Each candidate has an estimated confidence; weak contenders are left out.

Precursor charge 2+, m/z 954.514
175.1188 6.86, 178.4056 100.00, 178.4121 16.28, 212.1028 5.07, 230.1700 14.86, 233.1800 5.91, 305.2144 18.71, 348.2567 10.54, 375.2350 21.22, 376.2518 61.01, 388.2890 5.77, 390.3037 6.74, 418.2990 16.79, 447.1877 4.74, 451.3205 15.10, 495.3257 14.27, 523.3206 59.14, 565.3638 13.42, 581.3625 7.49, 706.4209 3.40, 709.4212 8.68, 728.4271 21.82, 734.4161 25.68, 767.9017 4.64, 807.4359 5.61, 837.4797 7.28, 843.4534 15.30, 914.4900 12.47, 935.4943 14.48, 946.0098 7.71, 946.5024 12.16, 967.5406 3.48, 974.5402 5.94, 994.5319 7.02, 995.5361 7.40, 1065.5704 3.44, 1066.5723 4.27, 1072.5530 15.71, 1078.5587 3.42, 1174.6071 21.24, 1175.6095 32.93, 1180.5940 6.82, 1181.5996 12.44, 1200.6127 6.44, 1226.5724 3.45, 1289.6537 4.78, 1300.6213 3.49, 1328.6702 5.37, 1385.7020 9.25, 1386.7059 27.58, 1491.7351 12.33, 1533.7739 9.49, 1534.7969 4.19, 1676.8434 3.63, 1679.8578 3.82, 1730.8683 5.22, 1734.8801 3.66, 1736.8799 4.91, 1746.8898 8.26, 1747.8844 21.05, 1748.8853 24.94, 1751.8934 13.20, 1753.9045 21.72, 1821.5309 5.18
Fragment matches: 451.32 y1 +K(tmtpro), 565.36 y2 +N, 728.43 y3 +Y, 843.45 y4 +D, 914.49 y5 +A, 1174.61 y7 +PY, 1385.70 y9 +PN, 376.25 b1 +(tmtpro)-A, 523.32 b2 +F, 734.42 b4 +PN, 994.53 b6 +PY, 1065.57 b7 +A, 1180.59 b8 +D, 348.26 a1, 495.33 a2, 706.42 a4, 447.19 int(PYAD), 305.21 intact tag, 995.54 b6 isotope, 1066.57 b7 isotope
Interpretation: (tmtpro)-AFPNPYADYNK(tmtpro)
Probability: 99%
Lower-ranked matches: none
Elemental formula: C77[13C]14H132N16[15N]4O24
Calculated monoisotopic mass: 1907.0074 Da
Explained intensity: 39%
Bond coverage: 8 of 10
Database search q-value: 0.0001
Protein: Glutathione S-transferase LANCL1 (LANCL1, O43813)
Location: 5-15
Organism: Homo sapiens
Residues whose order the peaks leave open: P3-N4, P5-Y6

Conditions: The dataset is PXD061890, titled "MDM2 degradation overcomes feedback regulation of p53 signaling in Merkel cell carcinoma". organism=Homo sapiens. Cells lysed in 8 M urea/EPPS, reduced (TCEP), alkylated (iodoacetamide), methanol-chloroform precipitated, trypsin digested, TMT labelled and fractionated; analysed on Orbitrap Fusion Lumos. Protein cleavage by trypsin. Setup: Orbitrap Fusion Lumos, HCD.